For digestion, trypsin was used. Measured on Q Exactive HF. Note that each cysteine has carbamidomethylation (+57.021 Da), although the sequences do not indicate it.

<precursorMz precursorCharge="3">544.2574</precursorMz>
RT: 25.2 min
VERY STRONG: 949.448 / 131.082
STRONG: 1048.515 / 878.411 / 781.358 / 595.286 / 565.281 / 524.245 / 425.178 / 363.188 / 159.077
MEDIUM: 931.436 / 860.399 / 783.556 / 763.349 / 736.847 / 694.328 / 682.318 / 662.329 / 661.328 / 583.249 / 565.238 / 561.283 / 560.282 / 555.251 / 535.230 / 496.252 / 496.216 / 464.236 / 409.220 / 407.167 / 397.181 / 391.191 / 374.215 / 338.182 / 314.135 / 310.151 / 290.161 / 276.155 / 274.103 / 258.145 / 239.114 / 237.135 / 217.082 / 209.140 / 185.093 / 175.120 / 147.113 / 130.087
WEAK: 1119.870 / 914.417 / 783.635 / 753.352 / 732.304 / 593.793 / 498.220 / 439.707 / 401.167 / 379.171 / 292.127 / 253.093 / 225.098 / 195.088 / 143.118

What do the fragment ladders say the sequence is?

Neutral mass 1629.750 Da (precursor m/z 544.2574, 3+).

In the y series, reading runs from the C-terminus and begins at water plus a proton (19.018):
y1 147.113: +128.095 = K
y2 276.155: +129.042 = E
y3 363.188: +87.033 = S
y4 464.236: +101.048 = T
y5 565.281: +101.045 = T
y6 694.328: +129.047 = E
y7 781.358: +87.030 = S
y8 878.411: +97.053 = P
y9 949.448: +71.037 = A
y10 1048.515: +99.067 = V
Spacing between the final y ion and MH+: 582.24 = a gap that this step does not resolve

b ladder, starting at 1.007 for a proton, read from the N-terminus:
b2 159.077: +158.070 = a gap (could be A + S, or G + T, in either order)
b3 274.103: +115.026 = D
b 583.249: +309.146 = a gap that this step does not resolve
b 682.318: +99.069 = V
b 753.352: +71.034 = A

What the steps support is [158.070 Da]D[309.146 Da]VAPSETTSEK; they leave the rest open.

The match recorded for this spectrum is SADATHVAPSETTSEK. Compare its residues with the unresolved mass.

SA weighs 158.069, for the gap of 158.070.
ATH weighs 309.144, for the gap of 309.146.
Its calculated mass is 1629.748 Da, and the precursor gives 1629.750.

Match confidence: very strong, 99%
Matched peaks:
m/z 130.09: y1-NH3+
m/z 131.08: a2+
m/z 147.11: y1+
m/z 159.08: b2+
m/z 185.09: int PS
m/z 209.14: int HV-CO
m/z 217.08: int SE
m/z 237.14: int HV
m/z 239.11: int TH
m/z 258.15: y2-H2O+
m/z 274.10: b3+
m/z 276.16: y2+
m/z 292.13: b6++
m/z 310.15: int ATH
m/z 314.14: int PSE
m/z 338.18: int THV
m/z 363.19: y3+
m/z 409.22: int ATHV
m/z 425.18: int DATH
m/z 439.71: y8++
m/z 464.24: y4+
m/z 555.25: a6+
m/z 565.24: b6-H2O+
m/z 565.28: y5+
m/z 583.25: b6+
m/z 682.32: b7+
m/z 694.33: y6+
m/z 736.85: y14++
m/z 753.35: b8+
m/z 763.35: y7-H2O+
m/z 781.36: y7+
m/z 860.40: y8-H2O+
m/z 878.41: y8+
m/z 931.44: y9-H2O+
m/z 949.45: y9+
m/z 1048.52: y10+